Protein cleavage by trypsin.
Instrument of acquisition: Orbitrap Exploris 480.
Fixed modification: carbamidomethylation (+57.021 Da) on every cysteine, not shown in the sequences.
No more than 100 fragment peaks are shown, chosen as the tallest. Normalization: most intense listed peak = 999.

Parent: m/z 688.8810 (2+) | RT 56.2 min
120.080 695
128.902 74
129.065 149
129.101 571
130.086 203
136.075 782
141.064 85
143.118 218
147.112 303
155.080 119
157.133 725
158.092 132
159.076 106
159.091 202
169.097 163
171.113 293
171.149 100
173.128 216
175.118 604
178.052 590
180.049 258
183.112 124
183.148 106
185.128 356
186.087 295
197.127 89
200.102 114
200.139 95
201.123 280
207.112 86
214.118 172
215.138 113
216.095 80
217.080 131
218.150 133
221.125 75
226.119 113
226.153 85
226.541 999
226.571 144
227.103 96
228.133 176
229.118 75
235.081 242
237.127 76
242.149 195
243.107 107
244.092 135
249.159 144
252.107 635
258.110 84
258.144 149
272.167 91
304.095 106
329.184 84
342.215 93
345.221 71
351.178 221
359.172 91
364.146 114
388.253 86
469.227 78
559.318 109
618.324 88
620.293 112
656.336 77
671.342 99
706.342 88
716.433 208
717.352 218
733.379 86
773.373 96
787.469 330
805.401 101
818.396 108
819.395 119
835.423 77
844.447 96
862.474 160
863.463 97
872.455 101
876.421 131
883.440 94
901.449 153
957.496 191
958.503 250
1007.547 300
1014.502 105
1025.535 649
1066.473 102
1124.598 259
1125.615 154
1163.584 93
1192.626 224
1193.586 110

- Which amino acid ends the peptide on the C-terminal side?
  Lysine [K].

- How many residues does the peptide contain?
  Length: 15 residues.

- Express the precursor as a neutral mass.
  The neutral mass is 1375.747 Da, from (m/z − 1.00728) × 2.

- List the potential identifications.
  AIGQGYASGLAGIAK 99%

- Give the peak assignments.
  immonium Y 136.08 | a2+ 157.13 | y1-H2O+ 129.10 | b2+ 185.13 | y9+ 787.47 | y1+ 147.11 | y11+ 1007.55 | y2-NH3+ 201.12 | y13+ 1192.63 | y8+ 716.43 | y1-NH3+ 130.09 | b3+ 242.15 | internal-SGL 258.14 | y2+ 218.15 | internal-GQG 243.11 | y2-H2O+ 200.14 | y4+ 388.25 | internal-ASG 216.10